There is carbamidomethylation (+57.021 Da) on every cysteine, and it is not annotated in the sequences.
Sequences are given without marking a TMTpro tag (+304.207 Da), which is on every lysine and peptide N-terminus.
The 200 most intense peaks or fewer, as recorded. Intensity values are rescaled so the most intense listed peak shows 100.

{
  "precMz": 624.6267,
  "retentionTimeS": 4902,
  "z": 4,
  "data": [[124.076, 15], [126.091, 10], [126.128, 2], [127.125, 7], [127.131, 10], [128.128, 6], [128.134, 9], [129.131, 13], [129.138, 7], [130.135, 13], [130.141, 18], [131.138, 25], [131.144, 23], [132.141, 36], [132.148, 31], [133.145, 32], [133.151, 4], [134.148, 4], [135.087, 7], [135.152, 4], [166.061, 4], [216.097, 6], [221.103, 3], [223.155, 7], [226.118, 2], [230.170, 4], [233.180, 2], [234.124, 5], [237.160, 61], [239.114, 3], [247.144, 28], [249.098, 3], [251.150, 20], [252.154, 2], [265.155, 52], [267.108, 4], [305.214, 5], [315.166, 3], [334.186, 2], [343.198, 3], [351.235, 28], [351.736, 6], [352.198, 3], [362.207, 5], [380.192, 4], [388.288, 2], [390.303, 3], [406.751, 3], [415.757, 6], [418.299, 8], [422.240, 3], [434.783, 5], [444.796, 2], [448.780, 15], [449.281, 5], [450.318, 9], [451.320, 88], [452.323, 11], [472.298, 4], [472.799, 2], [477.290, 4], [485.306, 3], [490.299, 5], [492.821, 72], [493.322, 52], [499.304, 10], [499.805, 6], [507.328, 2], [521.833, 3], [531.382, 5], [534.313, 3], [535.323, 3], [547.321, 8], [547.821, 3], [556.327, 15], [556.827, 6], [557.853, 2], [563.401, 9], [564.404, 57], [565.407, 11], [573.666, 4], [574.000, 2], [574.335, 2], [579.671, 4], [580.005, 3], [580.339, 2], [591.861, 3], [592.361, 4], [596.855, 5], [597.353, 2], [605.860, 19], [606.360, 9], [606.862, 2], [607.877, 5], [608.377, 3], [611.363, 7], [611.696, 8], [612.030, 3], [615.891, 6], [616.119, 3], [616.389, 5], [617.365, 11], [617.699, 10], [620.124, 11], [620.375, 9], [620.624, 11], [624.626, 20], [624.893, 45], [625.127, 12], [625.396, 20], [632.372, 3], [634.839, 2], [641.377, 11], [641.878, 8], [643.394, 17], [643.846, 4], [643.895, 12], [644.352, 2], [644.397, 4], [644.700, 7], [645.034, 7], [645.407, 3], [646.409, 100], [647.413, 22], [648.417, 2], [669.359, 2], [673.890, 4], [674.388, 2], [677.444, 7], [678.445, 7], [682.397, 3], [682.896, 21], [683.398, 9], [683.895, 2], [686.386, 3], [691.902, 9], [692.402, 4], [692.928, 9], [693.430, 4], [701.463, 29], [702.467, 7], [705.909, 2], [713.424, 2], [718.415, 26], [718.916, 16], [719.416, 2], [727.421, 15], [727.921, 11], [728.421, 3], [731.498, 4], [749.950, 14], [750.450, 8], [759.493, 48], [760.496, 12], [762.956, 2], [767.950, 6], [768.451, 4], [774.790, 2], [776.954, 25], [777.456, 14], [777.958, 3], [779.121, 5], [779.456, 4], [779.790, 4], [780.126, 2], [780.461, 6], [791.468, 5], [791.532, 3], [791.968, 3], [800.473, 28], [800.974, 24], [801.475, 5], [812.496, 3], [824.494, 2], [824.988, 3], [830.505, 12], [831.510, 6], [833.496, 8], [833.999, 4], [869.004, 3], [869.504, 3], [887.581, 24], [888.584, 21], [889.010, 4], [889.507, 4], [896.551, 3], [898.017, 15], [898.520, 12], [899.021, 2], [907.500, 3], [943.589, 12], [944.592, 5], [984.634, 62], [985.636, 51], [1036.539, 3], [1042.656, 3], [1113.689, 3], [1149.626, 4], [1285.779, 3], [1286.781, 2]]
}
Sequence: LIDLHTNVATAVLEHIK
Match probability: 0.99
Modifications: only the fixed ones | Formula: C101[13C]14H193N25[15N]4O31 | Theoretical neutral mass: 2494.4768 Da | Precursor error: +0.3 ppm | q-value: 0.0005 | Taxon: Mus musculus | Residues whose order the peaks leave open: none
Fragment matches: tag reporter = 126.128; tag reporter = 127.125; tag reporter = 127.131; tag reporter = 128.128; tag reporter = 128.134; tag reporter = 129.131; tag reporter = 129.138; tag reporter = 130.135; tag reporter = 130.141; tag reporter = 131.138; tag reporter = 131.144; tag reporter = 132.141; tag reporter = 132.148; tag reporter = 133.145; tag reporter = 133.151; tag reporter = 134.148; tag reporter = 135.152; TN internal = 216.097; HT-18 internal = 221.103; LH-28 internal = 223.155; HT internal = 239.114; EH-18 internal = 249.098; LH internal = 251.150; LH internal iso1 = 252.154; EH internal = 267.108; whole tag = 305.214; TNV internal = 315.166; LHT-18 internal = 334.186; VATA internal = 343.198; y3^2 = 351.235; y3^2 iso1 = 351.736; LHT internal = 352.198; LEH internal = 380.192; a1 = 390.303; y4-18^2 = 406.751; y4^2 = 415.757; b1 = 418.299; b5^2 = 448.780; b5^2 iso1 = 449.281; y1 = 451.320; y1 iso1 = 452.323; y5^2 = 472.298; y5^2 iso1 = 472.799; b6-18^2 = 490.299; b6^2 = 499.304; b6^2 iso1 = 499.805; y6^2 = 521.833; b2 = 531.382; b7-18^2 = 547.321; b7-18^2 iso1 = 547.821; b7^2 = 556.327; b7^2 iso1 = 556.827; y2 = 564.404; y2 iso1 = 565.407; y13^3 = 579.671; y13^3 iso1 = 580.005; y13^3 iso2 = 580.339; b8-18^2 = 596.855; b8-18^2 iso1 = 597.353; b8^2 = 605.860; b8^2 iso1 = 606.360; b8^2 iso2 = 606.862; y8^2 = 607.877; y8^2 iso1 = 608.377; y14^3 = 617.365; y14^3 iso1 = 617.699; prec-18^4 = 620.124; prec-17^4 = 620.375; prec-17^4 iso1 = 620.624; prec^4 = 624.626; b9-18^2 = 632.372; b9^2 = 641.377; b9^2 iso1 = 641.878; y9^2 = 643.394; y9^2 iso1 = 643.895; y9^2 iso2 = 644.397; b15^3 = 644.700; b15^3 iso1 = 645.034; b3 = 646.409; b3 iso1 = 647.413; b3 iso2 = 648.417; b16^3 = 682.397; b10-18^2 = 682.896; b10-18^2 iso1 = 683.398; b10-18^2 iso2 = 683.895; b10^2 = 691.902; b10^2 iso1 = 692.402; y10^2 = 692.928; y10^2 iso1 = 693.430; y3 = 701.463; y3 iso1 = 702.467; b11-18^2 = 718.415; b11-18^2 iso1 = 718.916; b11-18^2 iso2 = 719.416; b11^2 = 727.421; b11^2 iso1 = 727.921; b11^2 iso2 = 728.421; a4 = 731.498; y11^2 = 749.950; y11^2 iso1 = 750.450; b4 = 759.493; b4 iso1 = 760.496; b12-18^2 = 767.950; b12-18^2 iso1 = 768.451; b12^2 = 776.954; b12^2 iso1 = 777.456; b12^2 iso2 = 777.958; y12-18^2 = 791.468; y12-18^2 iso1 = 791.968; y12^2 = 800.473; y12^2 iso1 = 800.974; y12^2 iso2 = 801.475; y4-18 = 812.496; b13-18^2 = 824.494; b13-17^2 = 824.988; y4 = 830.505; y4 iso1 = 831.510; b13^2 = 833.496; b13^2 iso1 = 833.999; y13^2 = 869.004; y13^2 iso1 = 869.504; b14-18^2 = 889.010; b14-18^2 iso1 = 889.507; b5 = 896.551; b14^2 = 898.017; b14^2 iso1 = 898.520; b14^2 iso2 = 899.021; y5 = 943.589; y5 iso1 = 944.592; y6 = 1042.656; y7 = 1113.689; y9 = 1285.779; y9 iso1 = 1286.781

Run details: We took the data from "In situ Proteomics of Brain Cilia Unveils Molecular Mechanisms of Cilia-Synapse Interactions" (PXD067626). Sample origin: Mus musculus. Conditions of this sample: extract: streptavidin-enriched biotinylated proteins; fraction: fraction 10. Digestion enzyme: trypsin. Fragmentation was done with HCD.